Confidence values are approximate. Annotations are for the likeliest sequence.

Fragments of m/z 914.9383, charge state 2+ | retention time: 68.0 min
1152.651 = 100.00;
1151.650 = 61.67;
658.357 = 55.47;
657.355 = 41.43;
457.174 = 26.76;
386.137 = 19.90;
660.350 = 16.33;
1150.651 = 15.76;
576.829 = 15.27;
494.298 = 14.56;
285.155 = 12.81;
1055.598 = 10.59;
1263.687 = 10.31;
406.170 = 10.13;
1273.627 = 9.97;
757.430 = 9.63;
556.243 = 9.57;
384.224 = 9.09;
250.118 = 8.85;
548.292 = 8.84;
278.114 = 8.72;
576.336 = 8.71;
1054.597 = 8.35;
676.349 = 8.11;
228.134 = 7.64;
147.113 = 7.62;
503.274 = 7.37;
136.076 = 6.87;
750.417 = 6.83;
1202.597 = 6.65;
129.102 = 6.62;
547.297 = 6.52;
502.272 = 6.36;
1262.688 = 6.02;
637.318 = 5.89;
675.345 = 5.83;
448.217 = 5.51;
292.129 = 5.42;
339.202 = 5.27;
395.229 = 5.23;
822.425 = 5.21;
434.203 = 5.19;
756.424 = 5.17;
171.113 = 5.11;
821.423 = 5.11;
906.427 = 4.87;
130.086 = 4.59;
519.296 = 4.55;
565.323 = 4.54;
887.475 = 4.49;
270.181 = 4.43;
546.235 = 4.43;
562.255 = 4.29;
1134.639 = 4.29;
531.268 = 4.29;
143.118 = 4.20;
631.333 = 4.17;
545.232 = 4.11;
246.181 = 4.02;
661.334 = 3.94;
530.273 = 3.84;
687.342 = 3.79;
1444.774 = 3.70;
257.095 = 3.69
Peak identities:
- b4, 457.174
- b3, 386.137
- y13, 1273.627
- b5, 556.243
- y1, 147.113
- y8, 750.417
- y12, 1202.597
- y1-H2O, 129.102
- y13++, 637.318
- p-NH3++, 906.427
- y1-NH3, 130.086
- y9, 887.475
- y2, 246.181
- b2, 257.095
Candidate peptides:
1. C[+39.9949]LEAVANNSHGAGFTAVK: 75%
2. another sequence or form: 25%
Measured neutral mass: 1827.862 Da

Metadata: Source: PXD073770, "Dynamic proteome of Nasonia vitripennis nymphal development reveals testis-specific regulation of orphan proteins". Biological source: Nasonia vitripennis. The peptides result from digestion with trypsin. Measurements were performed with Q Exactive HF as the instrument.